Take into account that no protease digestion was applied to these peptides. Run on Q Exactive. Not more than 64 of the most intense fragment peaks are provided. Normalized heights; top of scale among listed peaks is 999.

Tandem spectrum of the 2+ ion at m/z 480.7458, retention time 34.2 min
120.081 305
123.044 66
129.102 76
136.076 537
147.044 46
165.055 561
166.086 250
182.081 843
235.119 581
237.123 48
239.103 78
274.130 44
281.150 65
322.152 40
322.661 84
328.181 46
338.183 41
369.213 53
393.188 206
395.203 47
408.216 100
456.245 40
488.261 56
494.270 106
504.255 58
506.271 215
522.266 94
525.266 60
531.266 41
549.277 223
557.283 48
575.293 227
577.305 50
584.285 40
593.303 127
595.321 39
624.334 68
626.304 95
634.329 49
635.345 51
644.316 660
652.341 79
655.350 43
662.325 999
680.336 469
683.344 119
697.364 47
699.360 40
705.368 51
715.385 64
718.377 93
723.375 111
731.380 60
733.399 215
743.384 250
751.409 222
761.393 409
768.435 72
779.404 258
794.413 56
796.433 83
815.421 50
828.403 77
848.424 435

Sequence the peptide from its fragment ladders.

Neutral precursor mass: 959.477 Da, from m/z 480.7458 at charge 2+.

The b-ion series, read from the N-terminus, with a start of 1.007 (one proton):
b2 235.119: +234.112 = a gap (could be A + Y, or F + S, or H + P, in either order)
b3 322.152: +87.033 = S
b4 393.188: +71.036 = A
b5 506.271: +113.083 = L/I
b6 593.303: +87.032 = S
b7 680.336: +87.033 = S
b8 779.404: +99.068 = V
Step from the final b ion to the whole peptide (MH+ - H2O): 163.07 = Y

The steps fix [234.112 Da]SALSSVY, where a mass stands for residues that they leave open. Mass does not tell L from I, so L stands for either.

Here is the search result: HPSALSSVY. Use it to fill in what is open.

234.112 = HP (calculated 234.112)
Peptide mass: 959.471 Da (calculated).

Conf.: confident, 99%
Peaks accounted for: Imm-Y (136.08) | y1 (182.08) | b2 (235.12) | y2 (281.15) | b3 (322.15) | internal-PSAL (369.21) | b4 (393.19) | internal-PSALS (456.25) | b5-H2O (488.26) | b5 (506.27) | b6-H2O (575.29) | b6 (593.30) | a7 (652.34) | b7-H2O (662.33) | b7 (680.34) | a8 (751.41) | b8-H2O (761.39) | b8 (779.40)